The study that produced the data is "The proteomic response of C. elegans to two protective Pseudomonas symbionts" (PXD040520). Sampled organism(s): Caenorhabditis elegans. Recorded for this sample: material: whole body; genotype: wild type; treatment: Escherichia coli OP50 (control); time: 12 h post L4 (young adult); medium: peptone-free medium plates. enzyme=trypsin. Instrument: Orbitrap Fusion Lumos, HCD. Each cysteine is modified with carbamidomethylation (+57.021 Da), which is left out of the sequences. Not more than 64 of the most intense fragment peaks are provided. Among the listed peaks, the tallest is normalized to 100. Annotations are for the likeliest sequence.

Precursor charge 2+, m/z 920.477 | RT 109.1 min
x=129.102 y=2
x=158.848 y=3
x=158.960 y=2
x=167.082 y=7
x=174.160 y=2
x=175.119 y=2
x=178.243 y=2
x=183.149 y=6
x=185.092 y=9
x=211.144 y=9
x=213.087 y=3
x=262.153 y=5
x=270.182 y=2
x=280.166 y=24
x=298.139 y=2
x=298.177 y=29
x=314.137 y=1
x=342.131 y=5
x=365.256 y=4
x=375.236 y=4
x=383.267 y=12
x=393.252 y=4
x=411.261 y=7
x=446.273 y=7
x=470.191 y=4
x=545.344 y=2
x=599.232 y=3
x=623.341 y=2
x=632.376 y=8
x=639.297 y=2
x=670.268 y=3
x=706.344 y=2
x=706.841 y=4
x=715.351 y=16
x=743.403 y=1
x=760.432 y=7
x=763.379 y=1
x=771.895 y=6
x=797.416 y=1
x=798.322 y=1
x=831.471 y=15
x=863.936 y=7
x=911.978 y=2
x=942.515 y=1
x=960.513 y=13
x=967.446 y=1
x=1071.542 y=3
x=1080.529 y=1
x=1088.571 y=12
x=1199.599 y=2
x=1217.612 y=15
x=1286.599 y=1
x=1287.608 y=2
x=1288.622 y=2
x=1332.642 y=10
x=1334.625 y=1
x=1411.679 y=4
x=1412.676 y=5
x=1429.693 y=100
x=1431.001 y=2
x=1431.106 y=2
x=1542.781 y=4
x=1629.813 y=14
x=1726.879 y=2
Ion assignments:
ion	m/z
y13	1429.693
b3	298.177
b3-18	280.166
y13(2+)	715.351
y8	831.471
y11	1217.612
y15	1629.813
y9	960.513
a4	383.267
y10	1088.571
y12	1332.642
internal PS	185.092
b2	211.144
y6	632.376
y16(2+)	863.936
y7	760.432
y4	446.273
b4	411.261
internal PS-18	167.082
a2	183.149
y14(2+)	771.895
internal PDE	342.131
y2	262.153
y13-17	1412.676
internal PDEQ	470.191
b4-18	393.252
y13-17(2+)	706.841
y3	375.236
y13-18	1411.679
y14	1542.781
internal PDEQE	599.232
y10-17	1071.542
internal PD	213.087
internal PDEQEA	670.268
y1	175.119
y5	545.344
y13-18(2+)	706.344
a3	270.182
y16	1726.879
b6	623.341
y11-18	1199.599
internal PSLPDE	639.297
y14-17(2+)	763.379
y7-17	743.403
b10	1080.529
Peptide candidates:
  IPSLPDEQEAQSVALSR (prob. 0.99)
Monoisotopic mass: 1838.9374 Da
Matched intensity: 92%
Cleavages seen: 16 of 16
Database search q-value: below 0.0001
Source protein: CaDmium Responsive (cdr-4, G5EDZ7)
Observed mass: 1838.939 Da